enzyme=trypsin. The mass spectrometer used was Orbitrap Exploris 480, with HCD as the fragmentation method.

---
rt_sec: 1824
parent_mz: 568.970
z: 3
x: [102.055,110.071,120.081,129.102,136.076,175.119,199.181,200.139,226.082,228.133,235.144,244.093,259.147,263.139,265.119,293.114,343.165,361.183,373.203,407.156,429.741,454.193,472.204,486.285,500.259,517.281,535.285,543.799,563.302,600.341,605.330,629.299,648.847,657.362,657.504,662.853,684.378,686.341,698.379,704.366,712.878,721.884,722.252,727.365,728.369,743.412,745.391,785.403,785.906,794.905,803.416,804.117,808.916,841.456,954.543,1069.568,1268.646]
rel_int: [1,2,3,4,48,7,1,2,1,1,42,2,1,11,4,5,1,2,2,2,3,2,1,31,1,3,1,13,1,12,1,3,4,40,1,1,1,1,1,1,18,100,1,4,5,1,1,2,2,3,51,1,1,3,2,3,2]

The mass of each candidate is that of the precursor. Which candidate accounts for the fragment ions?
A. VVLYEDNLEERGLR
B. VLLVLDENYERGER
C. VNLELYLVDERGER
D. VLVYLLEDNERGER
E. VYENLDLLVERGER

E.

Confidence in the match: confident
Fragment ions: imm(E) (102.055); imm(Y) (136.076); y1 (175.119); int(NL-28) (200.139); int(EN-18) (226.082); int(NL) (228.133); a2 (235.144); int(EN) (244.093); y4(2+) (259.147); b2 (263.139); int(YE-28) (265.119); int(YE) (293.114); y3 (361.183); y6(2+) (373.203); int(YEN) (407.156); y7(2+) (429.741); int(ENLD) (472.204); y8(2+) (486.285); y4-17 (500.259); y4 (517.281); y9-17(2+) (535.285); y9(2+) (543.799); y10(2+) (600.341); y5-17 (629.299); y11-17(2+) (648.847); y11(2+) (657.362); y12-18(2+) (712.878); y12(2+) (721.884); y6-17 (728.369); y6 (745.391); y13-17(2+) (794.905); y13(2+) (803.416); y7-17 (841.456); y8-17 (954.543); y9-17 (1069.568)